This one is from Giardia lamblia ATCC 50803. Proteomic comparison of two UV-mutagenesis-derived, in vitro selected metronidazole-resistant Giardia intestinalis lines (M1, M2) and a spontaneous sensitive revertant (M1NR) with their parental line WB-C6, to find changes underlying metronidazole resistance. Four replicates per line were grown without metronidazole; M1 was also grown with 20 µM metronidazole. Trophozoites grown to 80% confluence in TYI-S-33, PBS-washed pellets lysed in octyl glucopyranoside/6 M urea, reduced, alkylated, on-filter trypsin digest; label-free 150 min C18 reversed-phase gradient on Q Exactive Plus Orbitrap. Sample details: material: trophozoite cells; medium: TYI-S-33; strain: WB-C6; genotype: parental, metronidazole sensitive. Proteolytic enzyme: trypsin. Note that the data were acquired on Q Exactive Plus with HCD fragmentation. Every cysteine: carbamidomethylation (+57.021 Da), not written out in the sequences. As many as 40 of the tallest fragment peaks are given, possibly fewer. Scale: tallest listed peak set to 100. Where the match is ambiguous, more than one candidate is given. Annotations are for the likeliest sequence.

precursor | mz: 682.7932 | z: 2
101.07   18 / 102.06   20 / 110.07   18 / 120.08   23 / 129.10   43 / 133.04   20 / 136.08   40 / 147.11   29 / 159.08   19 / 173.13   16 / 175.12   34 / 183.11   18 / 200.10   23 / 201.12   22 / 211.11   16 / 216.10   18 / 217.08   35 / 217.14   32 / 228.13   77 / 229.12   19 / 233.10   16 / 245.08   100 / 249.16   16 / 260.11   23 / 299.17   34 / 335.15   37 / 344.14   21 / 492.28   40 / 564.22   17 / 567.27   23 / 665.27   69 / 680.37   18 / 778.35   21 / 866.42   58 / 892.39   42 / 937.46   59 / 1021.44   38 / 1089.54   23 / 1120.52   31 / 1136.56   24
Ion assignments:
- imm(E), 102.06
- imm(C(cam)), 133.04
- y1, 175.12
- a2, 217.08
- b2, 245.08
- y2, 335.15
- b3, 344.14
- y4, 564.22
- y5, 665.27
- y6, 778.35
- y7, 892.39
- y8, 1021.44
Assignment: DEVENITNDCR
Est. probability: 0.99
Calculated mass: 1363.5674 Da | Precursor error: +3.3 ppm | Explained intensity: 36% | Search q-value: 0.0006 | Source protein: Outer-arm dynein gamma (GL50803_0016804B, A0A644EYZ9) | Organism: Giardia intestinalis | Neutral mass: 1363.572 Da | Order not fixed by the main ion series: D1-E2, N8-D9